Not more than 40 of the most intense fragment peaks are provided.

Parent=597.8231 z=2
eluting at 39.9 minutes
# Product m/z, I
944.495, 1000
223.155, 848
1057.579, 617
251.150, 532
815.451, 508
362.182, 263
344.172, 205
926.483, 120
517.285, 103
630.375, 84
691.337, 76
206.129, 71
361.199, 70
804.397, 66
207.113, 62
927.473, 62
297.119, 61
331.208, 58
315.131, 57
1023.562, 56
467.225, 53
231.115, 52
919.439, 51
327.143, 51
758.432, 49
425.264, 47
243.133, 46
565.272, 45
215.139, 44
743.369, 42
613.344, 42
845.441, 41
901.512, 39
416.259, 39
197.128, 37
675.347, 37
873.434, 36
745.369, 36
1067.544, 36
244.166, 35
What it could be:
  HLEGQLGVWR - 0.99
Modified residues: none | Formula: C54H83N17O14 | Monoisotopic mass: 1193.6305 Da | Error: +0.9 ppm | Explained intensity: 82% | Bond coverage: 7 of 9 | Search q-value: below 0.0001 | Protein: Uncharacterized protein (LMXM_08_1100, E9AMI0) | Location: 253-262 | Residues whose order the peaks leave open: G7-V8, W9-R10
Peak labels: 215.139 internal-LE-CO, 223.155 a2, 243.133 internal-LE, 251.150 b2, 297.119 internal-EGQ-H2O, 315.131 internal-EGQ, 344.172 y2-NH3, 361.199 y2, 362.182 b3-H2O, 517.285 y4, 565.272 b5, 613.344 y5-NH3, 630.375 y5, 758.432 y6, 815.451 y7, 926.483 y8-H2O, 927.473 y8-NH3, 944.495 y8, 1057.579 y9

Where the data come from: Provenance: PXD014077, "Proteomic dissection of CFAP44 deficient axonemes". The origin of the sample is Leishmania mexicana MHOM/GT/2001/U1103. Recorded for this sample: strain: MHOM/GT/2001/U1103 Cas9 T7; material: flagellar skeletons (axonemes) of promastigotes; genotype: parental (Cas9 T7); extract: detergent- and salt-insoluble flagellar skeleton fraction. Proteins were proteolysed with trypsin. Fragment spectra were generated by HCD and measured on Q Exactive.